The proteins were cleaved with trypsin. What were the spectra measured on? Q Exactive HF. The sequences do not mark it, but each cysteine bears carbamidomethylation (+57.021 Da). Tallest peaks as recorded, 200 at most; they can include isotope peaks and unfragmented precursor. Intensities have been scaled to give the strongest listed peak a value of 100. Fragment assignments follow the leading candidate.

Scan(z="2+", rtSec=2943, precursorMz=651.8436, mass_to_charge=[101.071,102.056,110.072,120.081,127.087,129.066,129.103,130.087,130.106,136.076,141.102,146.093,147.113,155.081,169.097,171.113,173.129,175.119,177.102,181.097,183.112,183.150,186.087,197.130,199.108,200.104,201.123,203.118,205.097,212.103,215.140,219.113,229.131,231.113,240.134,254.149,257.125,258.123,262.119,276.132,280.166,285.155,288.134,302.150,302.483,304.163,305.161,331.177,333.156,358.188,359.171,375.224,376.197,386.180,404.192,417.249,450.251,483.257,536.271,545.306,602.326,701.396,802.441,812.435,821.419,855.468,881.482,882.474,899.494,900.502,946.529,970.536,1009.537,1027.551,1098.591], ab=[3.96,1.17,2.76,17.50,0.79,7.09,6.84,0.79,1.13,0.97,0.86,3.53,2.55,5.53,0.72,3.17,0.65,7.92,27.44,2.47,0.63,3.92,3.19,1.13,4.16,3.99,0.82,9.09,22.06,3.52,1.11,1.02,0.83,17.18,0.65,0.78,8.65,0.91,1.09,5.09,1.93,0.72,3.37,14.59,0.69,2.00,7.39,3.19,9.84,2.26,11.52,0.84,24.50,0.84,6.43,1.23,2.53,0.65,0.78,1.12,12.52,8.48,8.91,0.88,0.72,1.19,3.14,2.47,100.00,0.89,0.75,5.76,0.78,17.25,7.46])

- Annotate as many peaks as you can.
  m/z 101.071: imm. Q
m/z 102.056: imm. E
m/z 120.081: imm. F
m/z 129.066: AG internal
m/z 141.102: AP-CO internal
m/z 169.097: AP internal
m/z 171.113: PT-CO internal
m/z 173.129: TV-CO internal
m/z 175.119: y1
m/z 177.102: a2
m/z 181.097: PT-H2O internal
m/z 183.112: TV-H2O internal
m/z 186.087: GQ internal
m/z 199.108: PT internal
m/z 200.104: AGA internal
m/z 201.123: TV internal
m/z 205.097: b2
m/z 219.113: FA internal
m/z 258.123: b3-H2O
m/z 276.132: b3
m/z 285.155: VGQ internal
m/z 304.163: y2
m/z 305.161: a4
m/z 333.156: b4
m/z 376.197: a5
m/z 386.180: b5-H2O
m/z 404.192: b5
m/z 417.249: y3
m/z 450.251: y8++
m/z 483.257: PTVGQ internal
m/z 545.306: y4
m/z 602.326: y5
m/z 701.396: y6
m/z 802.441: y7
m/z 881.482: y8-H2O
m/z 882.474: y8-NH3
m/z 899.494: y8
m/z 900.502: y8 isotope
m/z 970.536: y9
m/z 1009.537: y10-H2O
m/z 1027.551: y10
m/z 1098.591: y11

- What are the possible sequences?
  GFAGAPTVGQLER 99%

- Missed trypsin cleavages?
  None were missed.